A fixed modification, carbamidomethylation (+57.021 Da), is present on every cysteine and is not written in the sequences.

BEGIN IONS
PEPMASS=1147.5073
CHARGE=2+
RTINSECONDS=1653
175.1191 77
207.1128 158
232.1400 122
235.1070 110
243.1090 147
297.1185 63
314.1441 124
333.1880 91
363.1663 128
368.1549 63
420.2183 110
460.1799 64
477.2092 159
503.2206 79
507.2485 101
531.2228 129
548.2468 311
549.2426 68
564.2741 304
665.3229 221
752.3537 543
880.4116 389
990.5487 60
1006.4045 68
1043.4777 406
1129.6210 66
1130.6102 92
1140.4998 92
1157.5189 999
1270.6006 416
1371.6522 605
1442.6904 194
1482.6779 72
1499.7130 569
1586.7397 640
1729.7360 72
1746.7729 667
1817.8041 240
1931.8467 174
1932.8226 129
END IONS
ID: AYQNACSGATINYQSTGSSTGR (near certain)
Molecular formula: C92H144N30O37S; Share of listed intensity explained: 93%; Cleavages seen: 20 of 21; From protein: Phosphate-binding protein (pstS, Q0RBM6); Protein positions: 57-78; Species: Frankia alni; Order taken from the database: A1-Y2
Peak identities: y1 (175.12); a2 (207.11); y2 (232.14); b2 (235.11); internal QN (243.11); internal QNA (314.14); y3 (333.19); b3 (363.17); y4 (420.22); b4-NH3 (460.18); b4 (477.21); y5 (507.25); b5-NH3 (531.22); b5 (548.25); y6 (564.27); y7 (665.32); y8 (752.35); y9 (880.41); b10-H2O (1006.40); y10 (1043.48); y11-NH3 (1140.50); y11 (1157.52); y12 (1270.60); y13 (1371.65); y14 (1442.69); y15-NH3 (1482.68); y15 (1499.71); y16 (1586.74); y17-NH3 (1729.74); y17 (1746.77); y18 (1817.80); y19 (1931.85)

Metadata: Organism of origin: Frankia alni ACN14a. The sample: strain: ACN14a. Digestion protease: trypsin. Tandem mass spectra were obtained on Q Exactive.